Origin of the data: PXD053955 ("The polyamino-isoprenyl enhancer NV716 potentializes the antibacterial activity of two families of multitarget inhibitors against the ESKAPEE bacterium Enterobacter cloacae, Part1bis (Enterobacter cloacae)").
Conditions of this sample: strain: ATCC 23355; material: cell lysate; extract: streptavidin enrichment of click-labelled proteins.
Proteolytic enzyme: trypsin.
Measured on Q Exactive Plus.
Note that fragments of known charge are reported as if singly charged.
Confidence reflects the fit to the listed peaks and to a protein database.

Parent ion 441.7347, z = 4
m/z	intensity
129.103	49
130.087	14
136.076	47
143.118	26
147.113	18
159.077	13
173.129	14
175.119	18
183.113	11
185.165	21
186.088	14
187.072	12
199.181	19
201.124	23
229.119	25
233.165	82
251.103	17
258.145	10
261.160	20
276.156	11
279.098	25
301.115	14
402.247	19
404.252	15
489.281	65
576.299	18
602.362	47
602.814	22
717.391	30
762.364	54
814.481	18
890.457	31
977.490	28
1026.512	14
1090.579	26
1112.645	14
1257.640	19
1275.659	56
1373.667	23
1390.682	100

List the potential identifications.
FLLDANLSKGEGDKEK
Certainty: confident, 99%

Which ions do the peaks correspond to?
129.103 y(1)-H2O
130.087 y(1)-NH3
147.113 y(1)
159.077 internal DA-CO
173.129 internal LS-CO
183.113 internal LS-H2O
186.088 internal AN
187.072 internal DA
201.124 internal LS
229.119 internal LD
233.165 a(2)
258.145 y(2)-H2O
261.160 b(2)
276.156 y(2)
301.115 internal DAN
404.252 y(3)
576.299 y(5)
602.814 y(11)²⁺
762.364 y(7)
890.457 y(8)
977.490 y(9)
1090.579 y(10)
1257.640 y(12)-H2O
1275.659 y(12)
1373.667 y(13)-NH3
1390.682 y(13)

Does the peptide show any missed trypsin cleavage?
The sequence shows 2: after K9 and K14.

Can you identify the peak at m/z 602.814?
The ion at m/z 602.814 is y(11)²⁺, corresponding to the last 11 residues (NLSKGEGDKEK), charge 2+.